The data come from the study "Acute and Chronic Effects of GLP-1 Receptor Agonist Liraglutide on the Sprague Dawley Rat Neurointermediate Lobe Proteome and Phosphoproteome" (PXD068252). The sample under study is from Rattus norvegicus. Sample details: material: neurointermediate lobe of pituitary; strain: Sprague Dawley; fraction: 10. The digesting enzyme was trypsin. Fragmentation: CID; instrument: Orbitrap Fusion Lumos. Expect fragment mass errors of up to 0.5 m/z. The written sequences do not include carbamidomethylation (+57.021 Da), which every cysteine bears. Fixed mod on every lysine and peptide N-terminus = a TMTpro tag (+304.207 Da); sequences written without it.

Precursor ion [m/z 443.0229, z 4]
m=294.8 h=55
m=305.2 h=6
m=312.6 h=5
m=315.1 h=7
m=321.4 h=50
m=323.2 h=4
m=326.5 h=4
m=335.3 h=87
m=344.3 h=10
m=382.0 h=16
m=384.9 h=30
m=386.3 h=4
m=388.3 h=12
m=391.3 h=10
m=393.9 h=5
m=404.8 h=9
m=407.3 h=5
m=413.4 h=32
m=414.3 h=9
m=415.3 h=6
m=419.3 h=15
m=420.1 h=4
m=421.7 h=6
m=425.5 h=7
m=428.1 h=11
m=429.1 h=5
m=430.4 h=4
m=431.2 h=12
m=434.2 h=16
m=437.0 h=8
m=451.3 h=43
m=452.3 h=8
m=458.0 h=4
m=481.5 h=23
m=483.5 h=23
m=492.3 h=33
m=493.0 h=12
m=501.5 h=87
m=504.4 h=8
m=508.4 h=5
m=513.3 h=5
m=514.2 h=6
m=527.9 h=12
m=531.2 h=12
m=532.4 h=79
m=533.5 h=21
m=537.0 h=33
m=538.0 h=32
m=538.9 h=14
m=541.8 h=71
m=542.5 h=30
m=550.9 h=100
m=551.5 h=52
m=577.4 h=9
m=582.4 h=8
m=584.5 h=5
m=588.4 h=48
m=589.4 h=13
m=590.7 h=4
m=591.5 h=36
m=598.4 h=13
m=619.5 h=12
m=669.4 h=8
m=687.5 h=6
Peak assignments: y1 +K = 451.3; y2 +H = 588.4; y3 +V = 687.5; y5++ +QV = 458.0; y6++ +S = 501.5; y7++ +V = 550.9; y8++ +H = 619.5; y8+++ = 413.4; b1 +N = 419.3; b2 +L = 532.4; b3 +H = 669.4; b3++ = 335.3; b4++ +V = 384.9; b6++ +SQ = 492.3; b7++ +V = 541.8; b8++ +V = 591.5; a1 = 391.3; a2 = 504.4; y1 M+1 = 452.3; b2 M+1 = 533.5; y2 M+1 = 589.4
Putative peptide: NLHVSQVVHK, confident
Modified residues: only the fixed ones | Theoretical neutral mass: 1768.0605 Da | Error: +1.1 ppm | Precursor neutral mass: 1768.062 Da